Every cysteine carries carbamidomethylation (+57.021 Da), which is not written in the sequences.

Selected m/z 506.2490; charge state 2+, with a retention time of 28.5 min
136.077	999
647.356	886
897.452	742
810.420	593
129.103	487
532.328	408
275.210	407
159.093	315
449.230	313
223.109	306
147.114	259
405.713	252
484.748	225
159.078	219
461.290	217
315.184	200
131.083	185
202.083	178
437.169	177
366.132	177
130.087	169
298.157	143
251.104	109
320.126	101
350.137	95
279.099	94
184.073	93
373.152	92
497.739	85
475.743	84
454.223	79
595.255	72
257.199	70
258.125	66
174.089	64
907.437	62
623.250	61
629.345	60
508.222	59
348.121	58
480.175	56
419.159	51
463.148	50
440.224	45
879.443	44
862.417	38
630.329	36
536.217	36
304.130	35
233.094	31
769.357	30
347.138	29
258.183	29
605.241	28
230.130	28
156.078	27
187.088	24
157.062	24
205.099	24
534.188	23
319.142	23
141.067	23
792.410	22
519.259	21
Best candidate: [+43.0058]-ASYDAWKK
Reliability: 80%
Measured neutral mass: 1010.483 Da
Fragment matches: 147.114 [y1]; 275.210 [y2]; 461.290 [y3]; 532.328 [y4]; 647.356 [y5]; 810.420 [y6]; 405.713 [y6^2]; 897.452 [y7]; 449.230 [y7^2]; 202.083 [b2]; 480.175 [b4]; 129.103 [y1-18]; 130.087 [y1-17]; 257.199 [y2-18]; 258.183 [y2-17]; 629.345 [y5-18]; 630.329 [y5-17]; 792.410 [y6-18]; 879.443 [y7-18]; 440.224 [y7-18^2]; 184.073 [b2-18]; 347.138 [b3-18]; 174.089 [a2]; 497.739 [precursor-17^2]; 223.109 [SY-28 internal]; 230.130 [AW-28 internal]; 233.094 [SY-18 internal]; 251.104 [SY internal]; 258.125 [AW internal]; 279.099 [YD internal]; 315.184 [WK internal]; 348.121 [SYD-18 internal]; 350.137 [YDA internal]; 366.132 [SYD internal]; 373.152 [DAW internal]; 437.169 [SYDA internal]; 536.217 [YDAW internal]; 136.077 [Imm-Y]; 159.093 [Imm-W]

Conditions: The proteins underwent trypsin digestion. Spectra were acquired by HCD fragmentation; the instrument was Orbitrap Exploris 480.